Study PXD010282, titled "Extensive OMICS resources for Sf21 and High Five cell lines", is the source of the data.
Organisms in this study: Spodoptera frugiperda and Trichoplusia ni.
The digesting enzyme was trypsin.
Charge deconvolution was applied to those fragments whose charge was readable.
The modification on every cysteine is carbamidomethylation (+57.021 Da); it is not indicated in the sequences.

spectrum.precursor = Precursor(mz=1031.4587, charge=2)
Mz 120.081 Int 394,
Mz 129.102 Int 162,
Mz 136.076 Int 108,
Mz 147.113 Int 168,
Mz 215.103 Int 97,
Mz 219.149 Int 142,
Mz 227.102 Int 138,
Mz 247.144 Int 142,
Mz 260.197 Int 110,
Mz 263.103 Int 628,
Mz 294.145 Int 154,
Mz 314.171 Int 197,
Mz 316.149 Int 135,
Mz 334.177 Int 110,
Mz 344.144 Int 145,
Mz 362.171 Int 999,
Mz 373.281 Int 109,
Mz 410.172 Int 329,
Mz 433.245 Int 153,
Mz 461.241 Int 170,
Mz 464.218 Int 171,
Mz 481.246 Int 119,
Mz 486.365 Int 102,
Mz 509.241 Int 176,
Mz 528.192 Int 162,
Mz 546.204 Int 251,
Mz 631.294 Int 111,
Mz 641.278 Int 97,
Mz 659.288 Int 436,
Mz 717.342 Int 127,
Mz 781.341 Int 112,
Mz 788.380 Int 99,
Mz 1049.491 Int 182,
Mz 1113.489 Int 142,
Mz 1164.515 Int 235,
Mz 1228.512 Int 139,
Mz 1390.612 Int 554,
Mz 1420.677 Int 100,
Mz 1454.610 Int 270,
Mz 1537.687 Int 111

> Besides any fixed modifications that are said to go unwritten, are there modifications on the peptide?
Yes, it is modified: deamidation on N8 and oxidation on M16.

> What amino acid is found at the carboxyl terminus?
Lysine, i.e. K.

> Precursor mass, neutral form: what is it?
Applying (m/z − 1.00728) × 2 yields 2060.903 Da.

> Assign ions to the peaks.
y1 = 147.113, y2 = 294.145, y6 = 781.341, y9 = 1113.489, y10 = 1228.512, y12 = 1454.610, b2 = 263.103, b3 = 362.171, b4 = 461.241, y1-H2O = 129.102, y6-CH4SO = 717.342, y7-CH4SO = 788.380, y9-CH4SO = 1049.491, y10-CH4SO = 1164.515, y12-CH4SO = 1390.612, y13-CH4SO = 1537.687, a3 = 334.177, a4 = 433.245, internal DVV = 314.171, immonium F = 120.081

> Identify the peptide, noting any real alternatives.
FDVVFPEN(deam)NFATEEQM(ox)K (probable, 95%)